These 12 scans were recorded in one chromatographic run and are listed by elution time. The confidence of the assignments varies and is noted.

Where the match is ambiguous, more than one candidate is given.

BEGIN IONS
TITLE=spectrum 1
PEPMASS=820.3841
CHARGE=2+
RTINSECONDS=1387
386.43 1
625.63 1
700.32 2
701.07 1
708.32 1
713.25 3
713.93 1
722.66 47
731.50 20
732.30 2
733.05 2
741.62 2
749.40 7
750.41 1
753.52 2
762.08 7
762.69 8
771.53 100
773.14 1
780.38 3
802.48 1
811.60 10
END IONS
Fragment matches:
mz,ion
700.32,b5-H3PO4
780.38,b5-H2O
713.25,a4
771.53,parent-H3PO4 2+
811.60,parent-H2O 2+
Sequence: [+229.1629]-RTS[+79.9663]SGGGGGT[+79.9663]GK[+229.1629]
Confidence: long shot, 20%
Runners-up: [+229.1629]-RTS[+79.9663]S[+79.9663]GGGGGTGK[+229.1629] (long shot, 15%); [+229.1629]-RT[+79.9663]S[+79.9663]SGGGGGTGK[+229.1629] (long shot, 15%); [+229.1629]-RT[+79.9663]SSGGGGGT[+79.9663]GK[+229.1629] (long shot, 15%); none of these (long shot, 35%)

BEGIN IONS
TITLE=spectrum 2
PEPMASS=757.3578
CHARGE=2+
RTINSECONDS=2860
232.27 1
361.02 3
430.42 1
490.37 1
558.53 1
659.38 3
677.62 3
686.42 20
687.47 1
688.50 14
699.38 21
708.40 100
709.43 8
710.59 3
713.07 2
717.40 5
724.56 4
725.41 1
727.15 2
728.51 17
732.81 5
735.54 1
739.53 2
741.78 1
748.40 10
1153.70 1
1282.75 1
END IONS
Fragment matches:
mz,ion
232.27,y2
361.02,y3
490.37,y4
688.50,y6
558.53,b3
659.38,b4
1153.70,b8
1282.75,b9
728.51,b5-H3PO4
708.40,parent-H3PO4 2+
748.40,parent-H2O 2+
Sequence: [+229.1629]-SIQTS[+79.9663]PTEEGR
Confidence: very likely, 95%

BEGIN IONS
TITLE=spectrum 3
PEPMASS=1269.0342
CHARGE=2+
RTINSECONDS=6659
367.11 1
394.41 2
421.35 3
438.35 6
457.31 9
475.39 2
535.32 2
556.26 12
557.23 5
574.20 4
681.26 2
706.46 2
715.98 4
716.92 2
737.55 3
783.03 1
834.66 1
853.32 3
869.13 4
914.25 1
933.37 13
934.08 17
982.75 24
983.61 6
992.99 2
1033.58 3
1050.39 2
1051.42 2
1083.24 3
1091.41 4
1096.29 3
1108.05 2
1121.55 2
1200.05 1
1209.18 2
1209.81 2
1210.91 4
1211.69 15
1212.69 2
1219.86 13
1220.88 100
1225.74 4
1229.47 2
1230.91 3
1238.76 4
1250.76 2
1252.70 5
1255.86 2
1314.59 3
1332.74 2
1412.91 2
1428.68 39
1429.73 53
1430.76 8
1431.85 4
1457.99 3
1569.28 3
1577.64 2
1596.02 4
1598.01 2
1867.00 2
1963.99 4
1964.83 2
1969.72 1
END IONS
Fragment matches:
mz,ion
737.55,y5
1428.68,y12
1867.00,y16
934.08,y16 2+
1963.99,y17
982.75,y17 2+
574.20,b5
1314.59,y11-NH3
933.37,y17-H3PO4 2+
457.31,b4-H2O
556.26,b5-H2O
853.32,b8-H2O
1091.41,b10-H2O
1219.86,parent-H3PO4 2+
557.23,b5-H2O isotope
Sequence: [+42.0106]-SEDTVPEAAS[+79.9663]PPPSQGQHYFDR
Confidence: very likely, 85%
Runners-up: none of these (long shot, 15%)

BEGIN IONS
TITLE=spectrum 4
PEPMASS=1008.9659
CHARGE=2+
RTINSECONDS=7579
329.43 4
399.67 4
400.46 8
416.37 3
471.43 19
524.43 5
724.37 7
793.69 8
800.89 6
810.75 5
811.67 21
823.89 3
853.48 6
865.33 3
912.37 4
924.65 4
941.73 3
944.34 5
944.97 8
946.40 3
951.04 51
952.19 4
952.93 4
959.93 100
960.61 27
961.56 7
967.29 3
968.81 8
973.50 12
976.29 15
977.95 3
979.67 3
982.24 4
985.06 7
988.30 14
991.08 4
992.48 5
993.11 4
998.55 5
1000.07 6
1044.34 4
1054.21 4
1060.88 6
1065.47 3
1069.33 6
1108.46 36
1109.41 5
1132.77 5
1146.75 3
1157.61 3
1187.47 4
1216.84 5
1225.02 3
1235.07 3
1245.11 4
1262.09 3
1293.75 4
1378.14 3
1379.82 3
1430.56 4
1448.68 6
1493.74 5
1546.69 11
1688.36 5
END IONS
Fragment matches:
mz,ion
524.43,y3
724.37,y5
853.48,y6
1108.46,y9
1546.69,y13
329.43,b1
400.46,b2
471.43,b3
1293.75,b11
1493.74,b13
1448.68,y13-H3PO4
811.67,b7-H3PO4
1146.75,b10-H2O
959.93,parent-H3PO4 2+
1000.07,parent-H2O 2+
1109.41,y9 isotope
Sequence: [+229.1629]-VAAPSSS[+79.9663]PSAEAEYWR
Confidence: likely, 65%
Runners-up: [+229.1629]-VAAPS[+79.9663]SSPSAEAEYWR (long shot, 20%); [+229.1629]-VAAPSS[+79.9663]SPSAEAEYWR (long shot, 15%)

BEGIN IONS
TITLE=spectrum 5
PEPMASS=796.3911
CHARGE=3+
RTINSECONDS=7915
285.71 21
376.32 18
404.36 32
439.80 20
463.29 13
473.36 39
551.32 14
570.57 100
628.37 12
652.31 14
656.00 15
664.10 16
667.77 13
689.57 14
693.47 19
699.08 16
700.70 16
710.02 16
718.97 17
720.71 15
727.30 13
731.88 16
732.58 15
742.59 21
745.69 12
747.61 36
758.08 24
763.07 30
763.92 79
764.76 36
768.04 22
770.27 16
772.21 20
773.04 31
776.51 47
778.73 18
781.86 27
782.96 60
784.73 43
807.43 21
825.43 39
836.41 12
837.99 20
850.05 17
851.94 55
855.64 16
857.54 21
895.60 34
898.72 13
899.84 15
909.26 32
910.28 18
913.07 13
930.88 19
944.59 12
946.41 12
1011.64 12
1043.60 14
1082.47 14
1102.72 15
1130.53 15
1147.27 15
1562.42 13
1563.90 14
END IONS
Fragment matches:
mz,ion
376.32,y1
473.36,y2
570.57,y3
285.71,y3 2+
825.43,y6
781.86,b11 2+
909.26,b14 2+
807.43,y6-H2O
773.04,b11-H2O 2+
850.05,b13-H2O 2+
1130.53,a7
664.10,b9-H2O 2+ or y11-H2O 2+
1043.60,y8 or b6
Sequence: [+229.1629]-SQEY[+79.9663]LLDEGM[+15.9949]APGTPPK[+229.1629]
Confidence: toss-up, 60%
Runners-up: [+229.1629]-S[+79.9663]QEYLLDEGM[+15.9949]APGTPPK[+229.1629] (long shot, 30%)

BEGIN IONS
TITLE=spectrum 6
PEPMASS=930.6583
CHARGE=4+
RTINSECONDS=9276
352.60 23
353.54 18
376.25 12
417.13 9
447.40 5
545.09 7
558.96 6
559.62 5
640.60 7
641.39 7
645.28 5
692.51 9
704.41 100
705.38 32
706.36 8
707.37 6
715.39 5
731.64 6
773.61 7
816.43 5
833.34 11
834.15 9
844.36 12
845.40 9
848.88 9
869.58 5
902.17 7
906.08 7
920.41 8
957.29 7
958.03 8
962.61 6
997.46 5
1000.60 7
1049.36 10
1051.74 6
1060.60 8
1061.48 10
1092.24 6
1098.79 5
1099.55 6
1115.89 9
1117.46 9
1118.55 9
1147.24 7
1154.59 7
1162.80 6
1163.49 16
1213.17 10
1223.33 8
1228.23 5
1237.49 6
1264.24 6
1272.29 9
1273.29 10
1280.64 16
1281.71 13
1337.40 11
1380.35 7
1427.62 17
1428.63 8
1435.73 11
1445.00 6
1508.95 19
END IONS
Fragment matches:
mz,ion
376.25,y1
447.40,y2
704.41,y4
352.60,y4 2+
833.34,y5
417.13,y5 2+
645.28,b4
844.36,b6
1060.60,b8
1117.46,b9
1280.64,b10
1427.62,b11
1272.29,b20 2+
1508.95,b24 2+
1099.55,b9-H2O
920.41,b15-H3PO4 2+
1049.36,y7 or b17-H3PO4 2+
705.38,y4 isotope
1281.71,b10 isotope
1428.63,b11 isotope
Sequence: [+229.1629]-EGTQQASEGYFS[+79.9663]QSQEEEFAQSEEPC[+57.0215]AK[+229.1629]
Confidence: toss-up, 45%
Runners-up: [+229.1629]-EGTQQASEGYFSQS[+79.9663]QEEEFAQSEEPC[+57.0215]AK[+229.1629] (toss-up, 45%)

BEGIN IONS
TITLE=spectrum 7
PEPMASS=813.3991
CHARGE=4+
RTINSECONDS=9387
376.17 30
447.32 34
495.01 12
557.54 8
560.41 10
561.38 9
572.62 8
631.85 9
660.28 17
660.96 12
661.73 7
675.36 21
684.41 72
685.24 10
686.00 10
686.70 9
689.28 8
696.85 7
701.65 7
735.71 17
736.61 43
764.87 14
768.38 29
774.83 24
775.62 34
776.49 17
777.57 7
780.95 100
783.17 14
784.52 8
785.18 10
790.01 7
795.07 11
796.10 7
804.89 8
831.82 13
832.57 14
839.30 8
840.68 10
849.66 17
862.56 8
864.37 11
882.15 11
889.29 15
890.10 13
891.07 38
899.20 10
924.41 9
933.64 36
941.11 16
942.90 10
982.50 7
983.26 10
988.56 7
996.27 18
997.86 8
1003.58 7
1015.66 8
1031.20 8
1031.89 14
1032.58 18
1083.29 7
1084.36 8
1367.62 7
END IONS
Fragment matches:
mz,ion
988.56,y8
495.01,y8 2+
1367.62,y11
684.41,y11 2+
862.56,y15 2+
891.07,y16 2+
557.54,b3
768.38,b5
942.90,b17 2+
849.66,b15-H2O 2+
933.64,b17-H2O 2+
1032.58,b19-H2O 2+
Sequence: [+229.1629]-LLTPNPGYGTQVGTSPAPTT[+79.9663]PTEEEDLR
Confidence: long shot, 35%
Runners-up: [+229.1629]-LLTPNPGYGTQVGTS[+79.9663]PAPTTPTEEEDLR (long shot, 35%); [+229.1629]-LLTPNPGYGTQVGTSPAPT[+79.9663]TPTEEEDLR (long shot, 10%); none of these (long shot, 20%)

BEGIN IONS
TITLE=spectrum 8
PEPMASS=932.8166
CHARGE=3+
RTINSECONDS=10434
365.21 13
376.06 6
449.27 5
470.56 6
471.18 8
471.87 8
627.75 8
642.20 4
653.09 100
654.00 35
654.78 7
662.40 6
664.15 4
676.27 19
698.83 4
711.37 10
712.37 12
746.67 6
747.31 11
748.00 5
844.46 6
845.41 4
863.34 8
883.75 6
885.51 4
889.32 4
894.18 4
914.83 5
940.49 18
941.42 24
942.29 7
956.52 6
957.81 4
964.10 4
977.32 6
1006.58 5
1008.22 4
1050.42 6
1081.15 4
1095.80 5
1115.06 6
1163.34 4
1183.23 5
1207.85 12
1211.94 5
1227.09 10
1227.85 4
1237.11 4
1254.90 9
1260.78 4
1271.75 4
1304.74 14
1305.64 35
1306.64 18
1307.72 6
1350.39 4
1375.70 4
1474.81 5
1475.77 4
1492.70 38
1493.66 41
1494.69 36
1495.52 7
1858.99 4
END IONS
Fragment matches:
mz,ion
940.49,y8
471.18,y8 2+
1207.85,y11
1304.74,y12
653.09,y12 2+
1375.70,y13
676.27,b11 2+
711.37,b12 2+
1492.70,b13
747.31,b13 2+
956.52,b8-H3PO4
662.40,b12-H3PO4 2+
1493.66,b13 isotope
Sequence: [+229.1629]-SVATGPMT[+79.9663]PQAAAPPAVPPVFPEVR
Confidence: likely, 65%
Runners-up: [+229.1629]-SVAT[+79.9663]GPMTPQAAAPPAVPPVFPEVR (long shot, 15%); [+229.1629]-S[+79.9663]VATGPMTPQAAAPPAVPPVFPEVR (long shot, 10%)

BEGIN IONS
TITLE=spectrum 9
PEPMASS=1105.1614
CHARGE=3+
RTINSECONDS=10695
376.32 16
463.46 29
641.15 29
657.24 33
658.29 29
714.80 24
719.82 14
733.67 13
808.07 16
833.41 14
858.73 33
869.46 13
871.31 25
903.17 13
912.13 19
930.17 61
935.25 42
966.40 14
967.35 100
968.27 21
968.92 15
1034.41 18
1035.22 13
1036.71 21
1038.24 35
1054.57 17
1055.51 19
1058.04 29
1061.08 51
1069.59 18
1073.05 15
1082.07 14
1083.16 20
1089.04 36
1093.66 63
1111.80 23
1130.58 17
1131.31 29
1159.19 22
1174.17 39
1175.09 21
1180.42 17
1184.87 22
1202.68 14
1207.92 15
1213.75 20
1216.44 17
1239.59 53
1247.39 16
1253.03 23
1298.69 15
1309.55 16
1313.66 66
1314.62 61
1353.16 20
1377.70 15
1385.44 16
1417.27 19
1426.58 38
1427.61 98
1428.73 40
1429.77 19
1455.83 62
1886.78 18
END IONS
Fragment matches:
mz,ion
376.32,y1
463.46,y2
1069.59,y7
1216.44,y8
1313.66,y9
657.24,y9 2+
1427.61,y10
930.17,y14 2+
1038.24,y16 2+
1130.58,y18 2+
1174.17,y19 2+
967.35,b6
1054.57,b7
1239.59,b9
1455.83,b11
1886.78,b15
1180.42,b19 2+
1426.58,b23 2+
869.46,b6-H3PO4
1309.55,b10-NH3
935.25,b15-H2O 2+
1417.27,b23-H2O 2+
1298.69,a10
968.27,b6 isotope
1314.62,y9 isotope
1428.73,y10 isotope
Sequence: [+229.1629]-TS[+79.9663]QQNVSNASEGSTWNPFDDDNFSK[+229.1629]
Confidence: likely, 80%
Runners-up: [+229.1629]-T[+79.9663]SQQNVSNASEGSTWNPFDDDNFSK[+229.1629] (long shot, 10%); none of these (long shot, 10%)

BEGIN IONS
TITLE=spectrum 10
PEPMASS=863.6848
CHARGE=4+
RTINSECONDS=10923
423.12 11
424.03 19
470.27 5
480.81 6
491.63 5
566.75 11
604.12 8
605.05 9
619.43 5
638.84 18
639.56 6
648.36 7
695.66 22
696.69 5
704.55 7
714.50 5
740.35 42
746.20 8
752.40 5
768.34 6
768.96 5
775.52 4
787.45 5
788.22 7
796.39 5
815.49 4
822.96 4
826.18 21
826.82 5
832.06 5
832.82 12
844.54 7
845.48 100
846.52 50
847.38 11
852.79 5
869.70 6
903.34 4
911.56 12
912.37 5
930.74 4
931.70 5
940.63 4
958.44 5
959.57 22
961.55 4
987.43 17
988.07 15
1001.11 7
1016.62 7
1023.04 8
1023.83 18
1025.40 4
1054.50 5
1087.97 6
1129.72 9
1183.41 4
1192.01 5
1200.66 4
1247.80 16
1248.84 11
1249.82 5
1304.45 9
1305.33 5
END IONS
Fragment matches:
mz,ion
619.43,y3
845.48,y5
423.12,y5 2+
958.44,y6
987.43,y16 2+
1023.04,y17 2+
740.35,b12 2+
911.56,b16 2+
1247.80,b22 2+
1304.45,b23 2+
846.52,y5 isotope
Sequence: [+229.1629]-S[+79.9663]PQAQDTLGSLAGGQTGC[+57.0215]TIQLLPEQDK[+229.1629]
Confidence: likely, 75%
Runners-up: [+229.1629]-SPQAQDT[+79.9663]LGSLAGGQTGC[+57.0215]TIQLLPEQDK[+229.1629] (long shot, 15%); none of these (long shot, 10%)

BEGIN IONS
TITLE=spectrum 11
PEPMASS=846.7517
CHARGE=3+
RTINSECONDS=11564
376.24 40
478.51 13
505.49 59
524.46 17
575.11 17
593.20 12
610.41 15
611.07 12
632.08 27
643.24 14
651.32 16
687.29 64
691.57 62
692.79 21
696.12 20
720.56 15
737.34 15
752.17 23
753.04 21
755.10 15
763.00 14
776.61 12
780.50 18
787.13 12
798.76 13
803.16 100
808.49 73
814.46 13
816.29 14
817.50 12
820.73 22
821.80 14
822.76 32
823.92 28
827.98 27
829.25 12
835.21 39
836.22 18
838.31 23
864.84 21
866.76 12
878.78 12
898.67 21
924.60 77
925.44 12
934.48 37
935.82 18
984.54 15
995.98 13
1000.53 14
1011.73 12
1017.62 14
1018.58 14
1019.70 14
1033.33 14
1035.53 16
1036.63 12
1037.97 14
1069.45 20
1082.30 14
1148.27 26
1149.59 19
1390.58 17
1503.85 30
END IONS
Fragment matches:
mz,ion
376.24,y1
505.49,y2
691.57,y3
820.73,y4
934.48,y5
1035.53,y6
575.11,y7 2+
478.51,b2
720.56,b4
1390.58,b10
696.12,b10 2+
1503.85,b11
803.16,b12 2+
924.60,b14 2+
1082.30,b16 2+
1018.58,y6-NH3
687.29,b10-H2O 2+
1033.33,b16-H3PO4 2+
1017.62,b15 2+ or y6-H2O
814.46,parent-H3PO4 3+
821.80,y4 isotope
1036.63,y6 isotope
Sequence: [+229.1629]-TFLETS[+79.9663]TETALTNEWEK[+229.1629]
Confidence: toss-up, 50%
Runners-up: [+229.1629]-TFLETST[+79.9663]ETALTNEWEK[+229.1629] (long shot, 25%); [+229.1629]-TFLET[+79.9663]STETALTNEWEK[+229.1629] (long shot, 15%)

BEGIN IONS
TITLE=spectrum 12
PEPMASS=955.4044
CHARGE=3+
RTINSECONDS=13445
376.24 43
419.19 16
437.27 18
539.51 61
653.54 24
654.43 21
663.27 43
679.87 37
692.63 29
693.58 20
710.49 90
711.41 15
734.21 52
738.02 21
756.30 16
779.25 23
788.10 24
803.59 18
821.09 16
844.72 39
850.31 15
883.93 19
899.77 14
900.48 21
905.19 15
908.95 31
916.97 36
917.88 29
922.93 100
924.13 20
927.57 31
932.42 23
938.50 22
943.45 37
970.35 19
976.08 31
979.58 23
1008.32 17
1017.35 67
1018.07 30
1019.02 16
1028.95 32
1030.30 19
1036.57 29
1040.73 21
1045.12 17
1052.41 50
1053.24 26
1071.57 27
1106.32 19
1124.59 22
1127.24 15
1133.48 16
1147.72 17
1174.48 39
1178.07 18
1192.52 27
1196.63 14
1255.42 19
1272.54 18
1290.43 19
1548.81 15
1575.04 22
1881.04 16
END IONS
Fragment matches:
mz,ion
376.24,y1
539.51,y2
653.54,y3
710.49,y4
938.50,y6
1124.59,y7
679.87,y9 2+
1575.04,y11
788.10,y11 2+
844.72,y12 2+
908.95,y13 2+
1017.35,y15 2+
1052.41,y16 2+
1174.48,y18 2+
1290.43,b11
1106.32,b19 2+
692.63,y4-H2O
1008.32,y15-H2O 2+
419.19,b4-H3PO4
663.27,b6-H3PO4
1030.30,b9-H2O
1192.52,b11-H3PO4
1272.54,b11-H2O
979.58,b17-H3PO4 2+
922.93,parent-H3PO4 3+
711.41,y4 isotope
Sequence: [+42.0106]-SGS[+79.9663]YDEASEEITDSFWEVGNYK[+229.1629]
Confidence: toss-up, 45%
Runners-up: [+42.0106]-S[+79.9663]GSYDEASEEITDSFWEVGNYK[+229.1629] (long shot, 25%); [+42.0106]-SGSYDEAS[+79.9663]EEITDSFWEVGNYK[+229.1629] (long shot, 25%)

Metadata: Origin (species): Mus musculus. For digestion, trypsin was used. Mass spectrometer Orbitrap Fusion, fragmentation CID. MS2 resolution: low (0.5 m/z tolerance).